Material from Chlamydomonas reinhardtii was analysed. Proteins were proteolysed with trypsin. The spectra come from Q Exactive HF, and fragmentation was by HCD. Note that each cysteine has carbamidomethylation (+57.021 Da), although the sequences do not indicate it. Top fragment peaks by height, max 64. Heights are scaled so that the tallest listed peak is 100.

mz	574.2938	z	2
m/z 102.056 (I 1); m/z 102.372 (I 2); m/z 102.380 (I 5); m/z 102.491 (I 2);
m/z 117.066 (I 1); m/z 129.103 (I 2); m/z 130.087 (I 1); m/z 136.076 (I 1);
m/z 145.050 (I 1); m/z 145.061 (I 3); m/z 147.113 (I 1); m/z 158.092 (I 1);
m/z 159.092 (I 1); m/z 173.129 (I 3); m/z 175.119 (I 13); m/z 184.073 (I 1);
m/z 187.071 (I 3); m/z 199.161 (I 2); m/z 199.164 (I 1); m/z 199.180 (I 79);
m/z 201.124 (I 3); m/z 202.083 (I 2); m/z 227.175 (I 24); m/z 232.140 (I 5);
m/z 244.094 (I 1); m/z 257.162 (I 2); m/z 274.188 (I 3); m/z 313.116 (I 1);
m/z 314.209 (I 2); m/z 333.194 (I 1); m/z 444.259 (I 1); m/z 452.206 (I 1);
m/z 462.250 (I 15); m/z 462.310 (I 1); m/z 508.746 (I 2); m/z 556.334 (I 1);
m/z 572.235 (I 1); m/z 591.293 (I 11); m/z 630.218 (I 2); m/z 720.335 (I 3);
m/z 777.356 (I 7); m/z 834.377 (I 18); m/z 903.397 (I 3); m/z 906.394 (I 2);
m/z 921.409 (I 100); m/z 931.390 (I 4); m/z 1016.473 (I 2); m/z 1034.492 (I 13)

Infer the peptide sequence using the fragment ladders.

The precursor's neutral mass is 1146.573 Da, given m/z 574.2938 and charge 2+.

y series | from C-terminus | start H2O + H+ (19.018):
y1 175.119: +156.101 = R
y2 274.188: +99.069 = V
y4 462.250: +188.062 = perhaps G + M, or S + T (order unknown)
y5 591.293: +129.043 = E
y6 720.335: +129.042 = E
y7 777.356: +57.021 = G
y8 834.377: +57.021 = G
y9 921.409: +87.032 = S
y10 1034.492: +113.083 = L/I
Going from the last y ion to the whole peptide (MH+): 113.09 = L/I

From a start of one proton (1.007), the b ions read from the N-terminal end:
b2 227.175: +226.168 = tentatively L/I + L/I
b3 314.209: +87.034 = S

Reading, N- to C-terminus: LLSGGEE<188.062>VR (unresolved stretches are given as masses). L = Leu or Ile.

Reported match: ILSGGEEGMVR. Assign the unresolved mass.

188.062 Da is GM, whose residues add up to 188.062.
Whole peptide: calculated 1146.570 Da, measured 1146.573.

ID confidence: 0.99
Peak assignments: imm. E at 102.06 | internal SG-28 at 117.07 | internal SG at 145.06 | y1-17 at 158.09 | internal LS-28 at 173.13 | y1 at 175.12 | internal SGG-18 at 184.07 | internal GE at 187.07 | a2 at 199.18 | internal LS at 201.12 | internal SGG at 202.08 | b2 at 227.18 | internal GGE at 244.09 | y2-17 at 257.16 | y2 at 274.19 | b3 at 314.21 | y9-18^2+ at 452.21 | y4 at 462.25 | y10-18^2+ at 508.75 | y5 at 591.29 | y6 at 720.34 | y7 at 777.36 | y8 at 834.38 | y9-18 at 903.40 | y9 at 921.41 | y10-18 at 1016.47 | y10 at 1034.49